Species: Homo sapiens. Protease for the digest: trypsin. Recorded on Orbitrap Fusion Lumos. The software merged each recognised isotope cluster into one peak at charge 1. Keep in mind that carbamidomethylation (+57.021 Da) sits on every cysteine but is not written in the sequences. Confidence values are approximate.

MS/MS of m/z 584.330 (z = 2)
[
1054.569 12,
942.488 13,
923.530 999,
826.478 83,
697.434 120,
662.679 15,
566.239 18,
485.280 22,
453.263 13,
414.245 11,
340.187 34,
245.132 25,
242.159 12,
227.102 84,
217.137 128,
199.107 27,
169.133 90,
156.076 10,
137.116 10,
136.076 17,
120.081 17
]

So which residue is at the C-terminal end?
Residue: lysine (K).

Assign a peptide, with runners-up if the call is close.
LMPEIVATASK[Label:13C(6)15N(2)] [0.99]

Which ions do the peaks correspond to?
137.116 [y1-H2O], 199.107 [int PE-CO], 217.137 [a2], 227.102 [int PE], 242.159 [y2], 245.132 [b2], 340.187 [int PEI], 414.245 [y4], 453.263 [y9-H2O²⁺], 485.280 [y5], 697.434 [y7], 826.478 [y8], 923.530 [y9], 1054.569 [y10]

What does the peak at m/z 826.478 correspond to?
m/z 826.478: y8, the last 8 residues (EIVATASK), charge 1+.

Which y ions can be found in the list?
y2, y4, y5, y7, y8, y9 and y10.

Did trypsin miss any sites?
Missed cleavages: none.

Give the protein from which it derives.
Stalled ribosome sensor GCN1 (GCN1, Q92616), residues 1735 to 1745.